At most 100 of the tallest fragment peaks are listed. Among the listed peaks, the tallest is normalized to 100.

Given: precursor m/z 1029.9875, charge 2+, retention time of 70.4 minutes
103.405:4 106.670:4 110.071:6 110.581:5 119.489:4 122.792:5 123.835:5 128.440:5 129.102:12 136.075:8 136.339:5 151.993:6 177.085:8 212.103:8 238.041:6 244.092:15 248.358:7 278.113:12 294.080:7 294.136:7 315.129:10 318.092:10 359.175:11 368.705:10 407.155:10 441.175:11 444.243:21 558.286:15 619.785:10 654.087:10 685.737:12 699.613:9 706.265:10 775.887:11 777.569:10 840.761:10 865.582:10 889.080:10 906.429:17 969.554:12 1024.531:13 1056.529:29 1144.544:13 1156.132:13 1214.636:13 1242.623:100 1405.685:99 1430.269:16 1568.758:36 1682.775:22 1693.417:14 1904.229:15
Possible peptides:
  DSDLQLDRISVYYNEATG | 90%
Mods: none | Theoretical neutral mass: 2057.9542 Da | Bond coverage: 8 of 17 | Precursor neutral mass: 2057.960 Da
Peaks accounted for: 136.075 -> imm Y | 177.085 -> y(2) | 244.092 -> int. NE | 278.113 -> int. YN | 315.129 -> int. NEA | 318.092 -> b(3) | 407.155 -> int. YNE | 441.175 -> int. YYN | 775.887 -> b(13)-H2O^2+ | 906.429 -> b(15)^2+ | 1056.529 -> b(9) | 1214.636 -> a(11) | 1242.623 -> b(11) | 1405.685 -> b(12) | 1568.758 -> b(13) | 1682.775 -> b(14)

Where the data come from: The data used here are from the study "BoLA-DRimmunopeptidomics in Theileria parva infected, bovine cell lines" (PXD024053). In terms of species, the sample is from Bos taurus. Cell lysis, BoLA-I depletion then BoLA-DR immunoaffinity capture (ILA-21), acid elution, RP-HPLC fractionation with odd/even pooling; nanoLC-MS/MS on PepMap C18, HCD top20 on Orbitrap Fusion Lumos or Q Exactive HF-X. The peptides went into the measurement without being digested by a protease.